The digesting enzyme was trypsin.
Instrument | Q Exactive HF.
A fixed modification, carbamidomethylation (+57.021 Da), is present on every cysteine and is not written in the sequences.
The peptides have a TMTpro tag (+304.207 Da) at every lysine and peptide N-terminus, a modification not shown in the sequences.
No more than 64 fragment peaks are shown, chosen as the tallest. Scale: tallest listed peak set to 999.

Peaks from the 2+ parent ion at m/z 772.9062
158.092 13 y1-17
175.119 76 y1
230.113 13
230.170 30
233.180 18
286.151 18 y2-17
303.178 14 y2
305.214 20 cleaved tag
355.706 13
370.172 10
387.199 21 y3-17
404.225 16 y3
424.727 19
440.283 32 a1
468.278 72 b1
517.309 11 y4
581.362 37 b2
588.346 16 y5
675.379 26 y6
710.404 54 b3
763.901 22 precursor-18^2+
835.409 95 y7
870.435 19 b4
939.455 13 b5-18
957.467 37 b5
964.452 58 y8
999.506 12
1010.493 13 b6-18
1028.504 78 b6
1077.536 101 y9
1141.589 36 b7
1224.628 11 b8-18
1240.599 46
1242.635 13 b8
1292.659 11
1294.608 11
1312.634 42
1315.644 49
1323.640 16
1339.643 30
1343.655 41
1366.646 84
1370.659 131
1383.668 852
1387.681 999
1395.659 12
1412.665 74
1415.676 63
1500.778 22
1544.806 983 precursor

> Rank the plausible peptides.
{"YLECSALTQR": "very strong, 99%"}

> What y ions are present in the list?
y1, y2, y3, y4, y5, y6, y7, y8 and y9.